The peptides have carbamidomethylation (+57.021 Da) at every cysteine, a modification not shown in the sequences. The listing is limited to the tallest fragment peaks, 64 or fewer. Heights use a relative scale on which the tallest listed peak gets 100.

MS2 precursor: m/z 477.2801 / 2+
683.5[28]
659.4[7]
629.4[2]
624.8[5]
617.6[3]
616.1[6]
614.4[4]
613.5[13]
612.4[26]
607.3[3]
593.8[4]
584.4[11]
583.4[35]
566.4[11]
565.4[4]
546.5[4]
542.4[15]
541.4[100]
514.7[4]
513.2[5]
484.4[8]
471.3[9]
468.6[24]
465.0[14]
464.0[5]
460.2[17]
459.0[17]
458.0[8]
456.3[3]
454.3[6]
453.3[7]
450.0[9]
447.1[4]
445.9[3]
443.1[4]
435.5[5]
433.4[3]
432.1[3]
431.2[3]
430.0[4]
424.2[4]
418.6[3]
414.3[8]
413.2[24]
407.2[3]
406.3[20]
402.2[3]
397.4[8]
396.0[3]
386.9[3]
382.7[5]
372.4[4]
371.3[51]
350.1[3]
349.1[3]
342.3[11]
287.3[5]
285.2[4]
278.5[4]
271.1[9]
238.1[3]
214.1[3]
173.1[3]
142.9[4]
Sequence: AAQAAGIPVR [0.99]
Modifications: none; Precursor mass error: +0.2 ppm; Explained intensity: 64%; Cleavages seen: 6 of 9; Protein match: Hydroxymethylglutaryl-CoA lyase, mitochondrial (HMGCL, A0A8C0LXZ1); Residues: 156-165; Organism: Canis lupus; Order not fixed by the main ion series: P8-R10
Fragment assignments:
541.4 y5
371.3 y3
583.4 b7
683.5 y7
612.4 y6
413.2 b5
468.6 precursor-H2O++
406.3 y8++
542.4 y5 M+1
613.5 y6 M+1
342.3 b4
566.4 b7-NH3
584.4 b7 M+1
271.1 b3
414.3 b5 M+1
484.4 y4
453.3 b6-NH3
372.4 y3 M+1
565.4 b7-H2O

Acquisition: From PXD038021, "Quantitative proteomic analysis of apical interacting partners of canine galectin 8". The sample derives from Canis lupus familiaris. Recorded for this sample: treatment: GST-galectin 8 pull-down; extract: apical biotinylation and two-step affinity purification. Enzymatic digestion was performed using trypsin. Run on LTQ Orbitrap Elite, fragmented with CID. Low-resolution MS/MS; allow 0.5 m/z on fragment masses.